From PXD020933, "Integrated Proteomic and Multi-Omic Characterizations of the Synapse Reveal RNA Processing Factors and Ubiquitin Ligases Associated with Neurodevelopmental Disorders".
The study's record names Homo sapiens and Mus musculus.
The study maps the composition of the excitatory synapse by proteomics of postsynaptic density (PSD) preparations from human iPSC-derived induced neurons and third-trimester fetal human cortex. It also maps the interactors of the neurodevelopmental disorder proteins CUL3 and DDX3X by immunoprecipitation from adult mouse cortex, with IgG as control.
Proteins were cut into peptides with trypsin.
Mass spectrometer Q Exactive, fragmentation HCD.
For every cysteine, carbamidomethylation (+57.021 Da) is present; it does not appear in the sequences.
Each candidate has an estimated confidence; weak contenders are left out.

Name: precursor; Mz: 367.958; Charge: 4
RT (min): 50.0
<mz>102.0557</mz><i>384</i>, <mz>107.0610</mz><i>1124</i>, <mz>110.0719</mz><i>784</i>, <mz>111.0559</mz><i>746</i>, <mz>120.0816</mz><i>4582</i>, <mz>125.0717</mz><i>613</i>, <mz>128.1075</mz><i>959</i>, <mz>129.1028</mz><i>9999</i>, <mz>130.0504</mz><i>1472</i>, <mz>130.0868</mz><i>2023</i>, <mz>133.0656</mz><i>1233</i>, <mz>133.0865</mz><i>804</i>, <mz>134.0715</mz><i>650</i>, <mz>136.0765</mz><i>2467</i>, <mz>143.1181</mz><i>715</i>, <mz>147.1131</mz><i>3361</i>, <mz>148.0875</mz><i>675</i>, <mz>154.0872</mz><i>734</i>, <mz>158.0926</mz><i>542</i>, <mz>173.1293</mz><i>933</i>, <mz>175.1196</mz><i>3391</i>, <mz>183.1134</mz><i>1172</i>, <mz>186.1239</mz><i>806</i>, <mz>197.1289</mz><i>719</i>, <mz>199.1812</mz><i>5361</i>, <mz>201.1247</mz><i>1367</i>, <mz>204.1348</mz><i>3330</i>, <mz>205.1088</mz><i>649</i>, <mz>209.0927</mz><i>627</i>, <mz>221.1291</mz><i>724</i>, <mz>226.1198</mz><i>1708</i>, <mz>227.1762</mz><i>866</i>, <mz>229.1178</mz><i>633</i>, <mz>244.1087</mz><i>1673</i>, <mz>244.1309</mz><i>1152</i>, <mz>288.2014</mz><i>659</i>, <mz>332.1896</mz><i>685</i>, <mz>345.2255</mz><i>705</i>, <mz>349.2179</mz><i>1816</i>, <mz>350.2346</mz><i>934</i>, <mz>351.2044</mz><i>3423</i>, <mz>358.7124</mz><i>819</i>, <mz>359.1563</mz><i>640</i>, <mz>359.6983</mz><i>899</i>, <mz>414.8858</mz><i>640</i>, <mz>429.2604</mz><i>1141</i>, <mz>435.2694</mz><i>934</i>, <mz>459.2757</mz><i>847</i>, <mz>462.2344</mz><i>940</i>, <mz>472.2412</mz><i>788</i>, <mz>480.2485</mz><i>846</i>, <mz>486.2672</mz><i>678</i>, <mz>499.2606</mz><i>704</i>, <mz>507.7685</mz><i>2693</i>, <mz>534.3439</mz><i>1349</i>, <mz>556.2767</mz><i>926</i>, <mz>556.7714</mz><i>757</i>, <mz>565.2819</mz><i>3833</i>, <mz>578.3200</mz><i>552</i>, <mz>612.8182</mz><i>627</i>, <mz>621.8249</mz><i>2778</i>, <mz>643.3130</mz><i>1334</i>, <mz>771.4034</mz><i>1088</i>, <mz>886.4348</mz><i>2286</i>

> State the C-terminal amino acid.
K, lysine.

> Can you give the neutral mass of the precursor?
Applying (m/z − 1.00728) × 4 yields 1467.803 Da.

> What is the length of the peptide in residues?
Length: 12 residues.

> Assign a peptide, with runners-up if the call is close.
1. LILDKDKYQ[Deamidated]FGK - 99%

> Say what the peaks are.
F immonium at 120.0816; y1-H2O at 129.1028; y1-NH3 at 130.0868; Y immonium at 136.0765; y1 at 147.1131; y2-H2O at 186.1239; a2 at 199.1812; int LD-CO at 201.1247; y2 at 204.1348; b2 at 227.1762; int LD at 229.1178; int DK at 244.1309; y3 at 351.2044; int DKD at 359.1563; y10^3 at 414.8858; y4-H2O at 462.2344; int LDKD at 472.2412; y4 at 480.2485; y8-NH3^2 at 499.2606; y8^2 at 507.7685; y9-H2O^2 at 556.2767; y9-NH3^2 at 556.7714; y9^2 at 565.2819; y10-H2O^2 at 612.8182; y10^2 at 621.8249; y5 at 643.3130; y6 at 771.4034; y7 at 886.4348